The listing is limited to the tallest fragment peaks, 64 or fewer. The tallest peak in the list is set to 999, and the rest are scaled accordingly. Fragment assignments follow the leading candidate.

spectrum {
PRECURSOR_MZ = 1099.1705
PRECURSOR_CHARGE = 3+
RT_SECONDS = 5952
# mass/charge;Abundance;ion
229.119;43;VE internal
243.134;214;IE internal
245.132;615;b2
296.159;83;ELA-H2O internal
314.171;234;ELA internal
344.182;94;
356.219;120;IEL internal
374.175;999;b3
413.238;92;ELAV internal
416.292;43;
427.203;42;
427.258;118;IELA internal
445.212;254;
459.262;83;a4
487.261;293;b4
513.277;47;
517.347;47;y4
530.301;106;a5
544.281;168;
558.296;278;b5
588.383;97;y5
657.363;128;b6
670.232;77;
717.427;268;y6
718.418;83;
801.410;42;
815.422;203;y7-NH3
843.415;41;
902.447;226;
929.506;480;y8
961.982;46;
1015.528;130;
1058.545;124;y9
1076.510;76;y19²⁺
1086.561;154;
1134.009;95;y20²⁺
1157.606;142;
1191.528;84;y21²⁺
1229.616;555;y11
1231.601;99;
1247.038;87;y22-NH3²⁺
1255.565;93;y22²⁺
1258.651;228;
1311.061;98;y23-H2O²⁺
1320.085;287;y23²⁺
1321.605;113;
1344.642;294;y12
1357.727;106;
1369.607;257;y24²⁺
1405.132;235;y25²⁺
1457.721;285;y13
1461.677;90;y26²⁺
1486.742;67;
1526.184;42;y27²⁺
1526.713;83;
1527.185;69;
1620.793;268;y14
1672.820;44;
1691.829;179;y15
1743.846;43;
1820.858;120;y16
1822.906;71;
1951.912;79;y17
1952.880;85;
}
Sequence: MIELAVEQDDEAMEAYLDGNEPDEATLRK
Estimated probability: 99%
Also possible: none close
Mods: none
Share of listed intensity explained: 75%
Organism: Paracoccus denitrificans
Observed mass: 3294.490 Da
Order not fixed by the main ion series: M1-I2, E11-A12, G19-N20, P22-D23, T26-K29

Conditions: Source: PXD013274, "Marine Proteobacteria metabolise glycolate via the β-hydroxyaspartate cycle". Sample from Paracoccus denitrificans PD1222. Recorded for this sample: strain: PD1222; material: cells; time: mid-exponential phase; extract: SDS lysate, tryptic peptides (SP3). The protein sample was treated with trypsin for digestion. Tandem mass spectra were obtained on Q Exactive.